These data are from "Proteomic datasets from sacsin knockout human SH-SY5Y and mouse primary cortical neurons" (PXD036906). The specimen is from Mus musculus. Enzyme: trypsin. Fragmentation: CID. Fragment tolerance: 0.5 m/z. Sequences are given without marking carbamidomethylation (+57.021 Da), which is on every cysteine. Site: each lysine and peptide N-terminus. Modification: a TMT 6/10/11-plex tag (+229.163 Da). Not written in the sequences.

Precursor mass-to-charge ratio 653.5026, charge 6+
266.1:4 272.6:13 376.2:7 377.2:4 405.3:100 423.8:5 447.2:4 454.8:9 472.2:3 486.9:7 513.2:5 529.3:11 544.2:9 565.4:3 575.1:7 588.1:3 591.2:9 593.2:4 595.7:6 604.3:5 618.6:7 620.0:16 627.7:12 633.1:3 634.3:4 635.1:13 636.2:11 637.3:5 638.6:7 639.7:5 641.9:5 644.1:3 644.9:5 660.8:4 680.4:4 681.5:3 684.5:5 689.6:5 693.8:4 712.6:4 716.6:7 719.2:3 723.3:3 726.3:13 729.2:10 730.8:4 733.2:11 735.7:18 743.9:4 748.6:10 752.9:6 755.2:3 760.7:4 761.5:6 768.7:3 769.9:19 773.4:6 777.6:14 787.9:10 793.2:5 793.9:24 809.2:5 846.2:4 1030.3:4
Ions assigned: y3++ = 272.6, y1 = 376.2, y6++ = 405.3, y2 = 447.2, y7++ = 454.8, y3 = 544.2, b3 = 591.2, b5 = 733.2, b6 = 846.2
Possible identities:
1) DVFAALGS(+79.97)PAPATGASGQASELAPSTADSAVPPAPAK: uncertain
2) DVFAALGSPAPATGASGQAS(+79.97)ELAPSTADSAVPPAPAK: outside chance
3) DVFAALGSPAPATGASGQASELAPSTADS(+79.97)AVPPAPAK: outside chance
4) DVFAALGSPAPATGAS(+79.97)GQASELAPSTADSAVPPAPAK: outside chance
The fragments leave the site open.
Observed mass: 3914.972 Da